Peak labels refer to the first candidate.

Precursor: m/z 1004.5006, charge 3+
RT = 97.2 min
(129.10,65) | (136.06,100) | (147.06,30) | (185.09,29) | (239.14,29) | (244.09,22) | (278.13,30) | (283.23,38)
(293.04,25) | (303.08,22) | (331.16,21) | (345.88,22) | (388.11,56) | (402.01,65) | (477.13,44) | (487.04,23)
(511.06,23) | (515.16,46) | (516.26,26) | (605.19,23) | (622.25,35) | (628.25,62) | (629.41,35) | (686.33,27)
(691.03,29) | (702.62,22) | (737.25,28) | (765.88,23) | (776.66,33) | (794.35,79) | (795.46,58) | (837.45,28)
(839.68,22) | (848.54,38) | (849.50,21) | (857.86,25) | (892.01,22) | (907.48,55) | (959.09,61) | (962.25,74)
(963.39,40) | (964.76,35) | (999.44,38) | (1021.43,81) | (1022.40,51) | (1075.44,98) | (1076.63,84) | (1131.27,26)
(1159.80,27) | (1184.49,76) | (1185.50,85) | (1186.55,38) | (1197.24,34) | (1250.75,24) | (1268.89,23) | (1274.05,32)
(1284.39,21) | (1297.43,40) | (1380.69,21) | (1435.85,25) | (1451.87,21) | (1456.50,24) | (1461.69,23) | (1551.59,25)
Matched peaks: 147.06 is y1+ +K, 331.16 is y3+ +AL, 622.25 is y5+ +QY, 737.25 is y6+ +D, 794.35 is y7+ +G, 907.48 is y8+ +L, 1021.43 is y9+ +N, 1184.49 is y10+ +Y, 239.14 is b2+ +TH, 402.01 is b3+ +Y, 515.16 is b4+ +L, 628.25 is b5+ +I, 962.25 is b8+ +GYN, 1075.44 is b9+ +L, 1551.59 is b13+, 776.66 is b13++, 857.86 is b14++ +Y, 129.10 is y1-H2O+, 477.13 is y4-NH3+, 605.19 is y5-NH3+, 1250.75 is b21-H2O++, 136.06 is Y immonium, 963.39 is b8+ M+1, 1022.40 is y9+ M+1, 1076.63 is b9+ M+1
Suggested sequence: THYLIGYNLPSYEYLYNLGDQYALK
Estimated confidence: 0.99
Mods: none
Molecular formula: C143H203N31O41
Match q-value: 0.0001
Source protein: Dolichyl-diphosphooligosaccharide--protein glycosyltransferase subunit 1 (rpn1.S, Q7ZX69)
Organism: Xenopus laevis

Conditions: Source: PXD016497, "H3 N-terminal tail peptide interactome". The sample analysed here came from Xenopus laevis. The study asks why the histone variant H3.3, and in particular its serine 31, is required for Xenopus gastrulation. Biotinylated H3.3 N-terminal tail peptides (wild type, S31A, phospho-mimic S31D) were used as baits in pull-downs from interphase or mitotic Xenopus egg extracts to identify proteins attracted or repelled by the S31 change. Protease for the digest: trypsin. Note that the data were acquired on Orbitrap Fusion with HCD fragmentation. Expect fragment mass errors of up to 0.5 m/z.